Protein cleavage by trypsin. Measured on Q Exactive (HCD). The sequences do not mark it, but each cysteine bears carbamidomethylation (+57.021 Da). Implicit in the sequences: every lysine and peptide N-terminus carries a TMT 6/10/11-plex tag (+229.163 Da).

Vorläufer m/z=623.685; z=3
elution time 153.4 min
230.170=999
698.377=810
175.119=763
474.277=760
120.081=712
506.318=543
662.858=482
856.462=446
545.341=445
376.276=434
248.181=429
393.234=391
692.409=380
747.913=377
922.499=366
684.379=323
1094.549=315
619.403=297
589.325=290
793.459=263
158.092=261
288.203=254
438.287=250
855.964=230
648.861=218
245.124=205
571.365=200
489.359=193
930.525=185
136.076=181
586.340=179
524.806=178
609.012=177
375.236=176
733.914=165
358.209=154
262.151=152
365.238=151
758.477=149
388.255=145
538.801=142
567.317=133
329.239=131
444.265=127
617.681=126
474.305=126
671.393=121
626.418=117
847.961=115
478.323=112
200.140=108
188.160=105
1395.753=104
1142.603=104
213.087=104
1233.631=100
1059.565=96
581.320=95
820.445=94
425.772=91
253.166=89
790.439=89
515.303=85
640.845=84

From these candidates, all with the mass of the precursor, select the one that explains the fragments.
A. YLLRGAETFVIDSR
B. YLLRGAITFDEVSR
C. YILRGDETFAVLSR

The answer is C. b and y ions with a match: 9 for A, 8 for B and 20 for C.

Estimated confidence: 99%
Interpreted peaks: 230.170: whole tag, 698.377: b10 2+, 175.119: y1, 474.277: b6 2+, 120.081: imm(F), 506.318: b2, 662.858: b9 2+, 545.341: y5, 393.234: b1, 692.409: y6, 747.913: b11 2+, 922.499: y8, 1094.549: y10, 619.403: b3, 589.325: b8 2+, 793.459: y7, 158.092: y1-NH3, 245.124: y2-NH3, 930.525: b6-NH3, 136.076: imm(Y), 375.236: y3, 358.209: y3-NH3, 262.151: y2, 365.238: a1, 758.477: b4-NH3, 388.255: b4 2+, 538.801: b7 2+, 617.681: precursor-H2O 3+, 474.305: y4, 478.323: a2, 1395.753: b10, 1233.631: y11-NH3, 1059.565: b7-NH3